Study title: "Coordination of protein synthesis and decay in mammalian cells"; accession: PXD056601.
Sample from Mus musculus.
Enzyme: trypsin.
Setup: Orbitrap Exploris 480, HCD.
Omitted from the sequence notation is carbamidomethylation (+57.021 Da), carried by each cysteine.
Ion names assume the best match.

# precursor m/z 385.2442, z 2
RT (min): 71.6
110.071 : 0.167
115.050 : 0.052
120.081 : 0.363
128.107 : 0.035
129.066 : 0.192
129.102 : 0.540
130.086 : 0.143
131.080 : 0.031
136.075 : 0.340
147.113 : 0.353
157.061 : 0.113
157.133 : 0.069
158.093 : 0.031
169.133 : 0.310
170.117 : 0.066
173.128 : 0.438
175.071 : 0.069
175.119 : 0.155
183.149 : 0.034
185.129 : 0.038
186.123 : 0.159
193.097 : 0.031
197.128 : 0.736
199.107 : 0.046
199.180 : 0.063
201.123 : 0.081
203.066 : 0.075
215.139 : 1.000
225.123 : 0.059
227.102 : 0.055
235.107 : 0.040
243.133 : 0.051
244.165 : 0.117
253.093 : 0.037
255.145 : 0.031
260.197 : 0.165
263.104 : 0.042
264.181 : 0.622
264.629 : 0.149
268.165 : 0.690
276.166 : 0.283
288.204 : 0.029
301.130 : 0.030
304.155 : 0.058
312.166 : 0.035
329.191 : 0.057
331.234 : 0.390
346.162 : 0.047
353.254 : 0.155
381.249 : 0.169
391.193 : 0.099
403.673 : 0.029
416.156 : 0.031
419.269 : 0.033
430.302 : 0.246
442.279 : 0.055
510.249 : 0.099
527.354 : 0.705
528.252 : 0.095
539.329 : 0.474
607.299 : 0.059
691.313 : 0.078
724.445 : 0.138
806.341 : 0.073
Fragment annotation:
y1-H2O 129.102
y1-NH3 130.086
y1 147.113
a2 215.139
b2-H2O 225.123
b2 243.133
y2 260.197
y5 2+ 264.181
internal PVA 268.165
y3 331.234
internal IPVA 381.249
y4 430.302
y5 527.354
Proposed peptide: EIPVAIK (0.95)
PTMs: none | Mass error: -0.9 ppm | Cleavages seen: 5 of 6 | Observed mass: 768.474 Da
Likely interfering peptide: SDLLGKPLGPR (3+, m/z 384.90): y1 175.119, b2 203.066, y3 329.191, y4 442.279, y5 539.329, y7 724.445